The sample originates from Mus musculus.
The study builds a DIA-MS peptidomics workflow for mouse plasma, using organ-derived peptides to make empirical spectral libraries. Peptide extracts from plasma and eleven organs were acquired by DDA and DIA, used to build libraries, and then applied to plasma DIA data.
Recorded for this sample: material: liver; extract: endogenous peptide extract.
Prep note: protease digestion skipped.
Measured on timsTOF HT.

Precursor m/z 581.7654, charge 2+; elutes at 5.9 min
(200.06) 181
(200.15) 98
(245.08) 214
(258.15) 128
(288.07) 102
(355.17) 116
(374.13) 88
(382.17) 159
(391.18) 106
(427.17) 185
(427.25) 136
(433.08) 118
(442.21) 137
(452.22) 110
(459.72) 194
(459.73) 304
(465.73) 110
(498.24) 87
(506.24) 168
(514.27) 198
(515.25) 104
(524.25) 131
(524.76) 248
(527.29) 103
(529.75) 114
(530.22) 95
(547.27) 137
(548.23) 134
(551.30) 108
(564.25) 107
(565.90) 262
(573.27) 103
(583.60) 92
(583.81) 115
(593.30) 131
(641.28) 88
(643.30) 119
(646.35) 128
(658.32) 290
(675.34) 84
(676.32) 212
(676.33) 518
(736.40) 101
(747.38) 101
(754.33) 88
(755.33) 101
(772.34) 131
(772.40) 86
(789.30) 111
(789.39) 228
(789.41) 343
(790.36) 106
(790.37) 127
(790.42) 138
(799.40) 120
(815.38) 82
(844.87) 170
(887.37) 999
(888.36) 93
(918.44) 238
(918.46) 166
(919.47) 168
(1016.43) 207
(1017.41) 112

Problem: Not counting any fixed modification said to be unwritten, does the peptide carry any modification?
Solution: No modifications to list.

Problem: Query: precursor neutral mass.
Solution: The m/z less the proton mass (1.00728), all multiplied by 2, is 1161.516 Da.

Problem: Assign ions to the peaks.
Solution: y3 391.18, y4 547.27, y5 676.33, y6 789.41, y7 918.44, y7++ 459.73, y8++ 524.25, b2 245.08, b3 374.13, b6 772.34, b7 887.37, b8 1016.43, y2-H2O 258.15, y5-H2O 658.32, y8-H2O++ 515.25, b6-H2O 754.33, b6-NH3 755.33, internal ERDE 530.22

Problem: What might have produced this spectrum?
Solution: DEELERDEK - very strong, 99%

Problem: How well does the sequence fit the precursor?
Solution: m/z calculated: 581.7648. Resulting error: +1.1 ppm.

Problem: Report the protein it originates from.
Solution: Pyruvate dehydrogenase E1 component subunit beta, mitochondrial (Pdhb, Q9D051), residues 44 to 52.

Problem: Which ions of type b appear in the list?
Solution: b2, b3, b6, b7 and b8.

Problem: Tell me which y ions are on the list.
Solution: y3, y4, y5, y6, y7 and y8.